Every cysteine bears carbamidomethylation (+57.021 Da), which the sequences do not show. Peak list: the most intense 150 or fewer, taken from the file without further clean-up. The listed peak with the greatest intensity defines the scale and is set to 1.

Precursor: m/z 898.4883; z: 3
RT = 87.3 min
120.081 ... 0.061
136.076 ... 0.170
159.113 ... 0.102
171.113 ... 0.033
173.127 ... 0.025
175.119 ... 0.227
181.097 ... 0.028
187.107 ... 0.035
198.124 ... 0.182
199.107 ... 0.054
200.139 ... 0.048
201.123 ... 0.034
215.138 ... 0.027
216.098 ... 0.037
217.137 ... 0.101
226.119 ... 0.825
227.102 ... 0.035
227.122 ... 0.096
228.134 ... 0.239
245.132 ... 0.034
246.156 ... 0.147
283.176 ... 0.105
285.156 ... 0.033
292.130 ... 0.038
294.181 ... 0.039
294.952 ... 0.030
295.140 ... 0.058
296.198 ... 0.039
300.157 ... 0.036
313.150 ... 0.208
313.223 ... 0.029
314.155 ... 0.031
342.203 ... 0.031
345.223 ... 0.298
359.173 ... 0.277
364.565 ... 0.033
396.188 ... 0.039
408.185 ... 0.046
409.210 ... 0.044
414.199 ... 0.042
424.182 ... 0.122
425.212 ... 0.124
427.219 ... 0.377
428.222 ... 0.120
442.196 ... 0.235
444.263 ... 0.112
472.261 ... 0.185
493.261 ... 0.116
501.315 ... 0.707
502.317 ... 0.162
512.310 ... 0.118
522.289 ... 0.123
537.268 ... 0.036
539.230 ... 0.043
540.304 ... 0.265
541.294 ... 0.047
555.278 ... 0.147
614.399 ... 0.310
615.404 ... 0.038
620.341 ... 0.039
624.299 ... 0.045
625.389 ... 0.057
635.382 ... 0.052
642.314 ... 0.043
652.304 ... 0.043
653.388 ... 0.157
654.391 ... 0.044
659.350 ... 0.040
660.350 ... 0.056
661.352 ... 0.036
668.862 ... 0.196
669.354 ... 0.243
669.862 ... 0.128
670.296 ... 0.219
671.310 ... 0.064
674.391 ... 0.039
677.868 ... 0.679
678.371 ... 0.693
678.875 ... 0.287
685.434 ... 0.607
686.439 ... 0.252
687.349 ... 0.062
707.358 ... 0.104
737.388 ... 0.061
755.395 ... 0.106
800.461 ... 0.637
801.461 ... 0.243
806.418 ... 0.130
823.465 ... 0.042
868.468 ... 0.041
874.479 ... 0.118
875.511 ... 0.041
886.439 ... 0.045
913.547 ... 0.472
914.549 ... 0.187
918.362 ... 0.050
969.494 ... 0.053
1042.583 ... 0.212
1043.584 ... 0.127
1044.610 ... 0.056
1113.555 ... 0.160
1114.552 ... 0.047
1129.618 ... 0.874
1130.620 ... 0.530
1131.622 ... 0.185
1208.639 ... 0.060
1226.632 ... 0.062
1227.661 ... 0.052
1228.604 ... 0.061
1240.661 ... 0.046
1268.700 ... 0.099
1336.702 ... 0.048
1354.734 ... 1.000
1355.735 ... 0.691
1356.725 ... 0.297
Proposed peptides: {"GGIMISQPTLDLIPQSELDALGVVAR": "99%"}
Modifications: none
Error: -1.4 ppm
Matched intensity: 83%
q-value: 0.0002
Observed mass: 2692.443 Da
Order not fixed by the main ion series: G1-I3, S6-Q7, P8-D11, P14-Q15, G22-V23
Annotated peaks: GI internal = 171.113; IS-CO internal = 173.127; y1+ = 175.119; PT-H2O internal = 181.097; QP-CO internal = 198.124; PT internal = 199.107; a3+ = 200.139; IS internal = 201.123; TL internal = 215.138; SQ internal = 216.098; IM-CO internal = 217.137; QP internal = 226.119; QP internal iso1 = 227.122; b3+ = 228.134; IM internal = 245.132; y2+ = 246.156; SQP-H2O internal = 295.140; LDA internal = 300.157; SQP internal = 313.150; SQP internal iso1 = 314.155; LDL internal = 342.203; y3+ = 345.223; b4+ = 359.173; SQPT internal = 414.199; PTLD internal = 427.219; PTLD internal iso1 = 428.222; PQSE internal = 442.196; a5+ = 444.263; b5+ = 472.261; y5+ = 501.315; y5+ iso1 = 502.317; PTLDL internal = 540.304; PQSEL internal = 555.278; y6+ = 614.399; y6+ iso1 = 615.404; y12-H2O++ = 620.341; PTLDLI internal = 653.388; PTLDLI internal iso1 = 654.391; a7+ = 659.350; y13-H2O++ = 668.862; y13-H2O++ iso1 = 669.354; y13-H2O++ iso2 = 669.862; PQSELD internal = 670.296; PQSELD internal iso1 = 671.310; y13++ = 677.868; y13++ iso1 = 678.371; y13++ iso2 = 678.875; y7+ = 685.434; y7+ iso1 = 686.439; b7+ = 687.349; y8+ = 800.461; y8+ iso1 = 801.461; y9+ = 913.547; y9+ iso1 = 914.549; y10+ = 1042.583; y10+ iso1 = 1043.584; b11+ = 1113.555; b11+ iso1 = 1114.552; y11+ = 1129.618; y11+ iso1 = 1130.620; y11+ iso2 = 1131.622; b12-H2O+ = 1208.639; b12+ = 1226.632; y12-NH3+ = 1240.661; y13+ = 1354.734; y13+ iso1 = 1355.735; y13+ iso2 = 1356.725

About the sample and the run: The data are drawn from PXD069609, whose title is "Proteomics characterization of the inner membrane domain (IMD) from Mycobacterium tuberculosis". The sample was sourced from Mycobacterium tuberculosis TBR27. Membrane domains of Mycobacterium tuberculosis were separated by sucrose density gradient into the inner membrane domain (IMD) and the conventional plasma membrane-cell wall fraction (PM-CW). Proteomes were compared in biological triplicates. A separate IP experiment used PyrD-HA to purify IMD vesicles, with wild-type as negative control. Enzymatic digestion was performed using trypsin. Note that the instrument was Q Exactive.